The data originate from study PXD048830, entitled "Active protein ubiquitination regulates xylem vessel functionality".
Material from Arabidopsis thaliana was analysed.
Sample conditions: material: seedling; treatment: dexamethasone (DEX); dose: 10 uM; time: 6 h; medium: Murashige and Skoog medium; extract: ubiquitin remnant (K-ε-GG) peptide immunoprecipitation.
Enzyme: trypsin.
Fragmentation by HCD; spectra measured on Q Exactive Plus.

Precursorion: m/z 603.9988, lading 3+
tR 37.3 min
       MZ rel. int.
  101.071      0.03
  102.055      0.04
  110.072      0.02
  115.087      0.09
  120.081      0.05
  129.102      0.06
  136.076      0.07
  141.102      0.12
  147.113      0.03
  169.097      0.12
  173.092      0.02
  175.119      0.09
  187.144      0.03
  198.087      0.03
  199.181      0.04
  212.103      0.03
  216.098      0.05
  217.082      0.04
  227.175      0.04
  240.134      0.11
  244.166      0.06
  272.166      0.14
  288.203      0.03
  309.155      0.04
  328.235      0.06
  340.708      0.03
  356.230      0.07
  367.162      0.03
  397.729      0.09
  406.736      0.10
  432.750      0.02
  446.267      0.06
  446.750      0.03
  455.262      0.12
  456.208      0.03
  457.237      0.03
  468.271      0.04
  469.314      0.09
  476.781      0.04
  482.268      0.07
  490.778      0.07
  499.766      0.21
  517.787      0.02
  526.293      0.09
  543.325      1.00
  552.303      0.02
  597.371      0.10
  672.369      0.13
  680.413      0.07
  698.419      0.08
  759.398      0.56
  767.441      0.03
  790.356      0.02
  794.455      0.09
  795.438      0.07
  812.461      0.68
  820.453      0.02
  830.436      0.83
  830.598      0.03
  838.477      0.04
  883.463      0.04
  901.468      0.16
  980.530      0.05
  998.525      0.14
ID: K[+114.0429]IIGATNPAASEPGTIR
How sure: near certain
Modifications: a diglycine remnant of ubiquitin on K1
Calculated mass: 1808.9745 Da
Error: +0.1 ppm
Cleavages seen: 13 of 16
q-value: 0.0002
Species: Arabidopsis thaliana
Order not fixed by the main ion series: K1-I2, G4-A5, G14-T15
What each peak is:
- y5, 543.33
- y8, 830.44
- b7, 812.46
- y7, 759.40
- y10 2+, 499.77
- y9, 901.47
- y10, 998.53
- y5 2+, 272.17
- y6, 672.37
- internal PA-CO, 141.10
- internal PA, 169.10
- b8 2+, 455.26
- internal PAA, 240.13
- b5, 597.37
- b7 2+, 406.74
- y1, 175.12
- b7-H2O, 794.46
- b3, 469.31
- b7-H2O 2+, 397.73
- b10 2+, 526.29
- b6, 698.42
- b7-NH3, 795.44
- b6-H2O, 680.41
- b2, 356.23
- b9 2+, 490.78
- b9-NH3 2+, 482.27
- y4, 446.27
- a2, 328.24
- internal TN, 216.10
- imm E, 102.06
- internal II-CO, 199.18
- y9-H2O, 883.46
- internal SE, 217.08
- internal II, 227.18
- b8-NH3 2+, 446.75
- b6-H2O 2+, 340.71
- y2, 288.20
- internal NP, 212.10
- internal PAASE, 456.21
- internal TN-H2O, 198.09
- internal AT, 173.09
- b10-NH3 2+, 517.79